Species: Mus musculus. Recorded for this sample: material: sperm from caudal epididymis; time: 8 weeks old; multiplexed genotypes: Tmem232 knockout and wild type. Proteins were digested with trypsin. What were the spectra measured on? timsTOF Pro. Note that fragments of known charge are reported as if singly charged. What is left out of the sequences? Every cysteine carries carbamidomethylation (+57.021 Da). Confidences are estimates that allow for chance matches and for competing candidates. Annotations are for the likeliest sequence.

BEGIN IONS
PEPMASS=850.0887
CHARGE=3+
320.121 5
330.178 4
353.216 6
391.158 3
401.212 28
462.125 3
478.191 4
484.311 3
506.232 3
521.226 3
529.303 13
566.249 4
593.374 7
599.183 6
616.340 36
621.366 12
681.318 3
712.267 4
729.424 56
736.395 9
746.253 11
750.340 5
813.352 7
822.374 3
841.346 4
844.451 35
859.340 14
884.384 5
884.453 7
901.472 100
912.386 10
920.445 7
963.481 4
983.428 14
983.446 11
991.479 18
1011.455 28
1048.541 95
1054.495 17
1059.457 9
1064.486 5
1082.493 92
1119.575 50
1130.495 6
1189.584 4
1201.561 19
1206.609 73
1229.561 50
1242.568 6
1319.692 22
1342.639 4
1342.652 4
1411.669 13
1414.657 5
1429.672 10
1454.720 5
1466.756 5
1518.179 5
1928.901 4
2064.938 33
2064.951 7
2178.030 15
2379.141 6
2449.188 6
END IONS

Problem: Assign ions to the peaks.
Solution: 401.212: y3, 529.303: y4, 616.340: y5, 729.424: y6, 844.451: y7, 901.472: y8, 1048.541: y9, 1119.575: y10, 1206.609: y11, 1319.692: y12, 1466.756: y13, 2064.938: y18, 2178.030: y19, 1189.584: y21^2, 2449.188: y22, 484.311: b5, 621.366: b6, 736.395: b7, 1011.455: b9, 506.232: b9^2, 1082.493: b10, 1229.561: b11, 1342.652: b12, 1429.672: b13, 884.453: y8-NH3, 353.216: b4-H2O, 1064.486: b10-H2O, 1411.669: b13-H2O, 593.374: a6, 1054.495: a10, 1201.561: a11, 320.121: FGD internal, 391.158: AFGD internal, 462.125: DDCA internal

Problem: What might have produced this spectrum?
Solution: VASILHDDCAFLSAFGDLSKPER
Reliability: 0.99
Other possibilities: none found

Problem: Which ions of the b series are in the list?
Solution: b5, b6, b7, b9, b10, b11, b12 and b13.

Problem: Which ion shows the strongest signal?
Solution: The ion y8 gives the peak at m/z 901.472; it corresponds to the last 8 residues (GDLSKPER), charge 1+.

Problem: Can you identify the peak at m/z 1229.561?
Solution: m/z 1229.561 is assigned as b11, that is, the first 11 residues (VASILHDDCAF), charge 1+.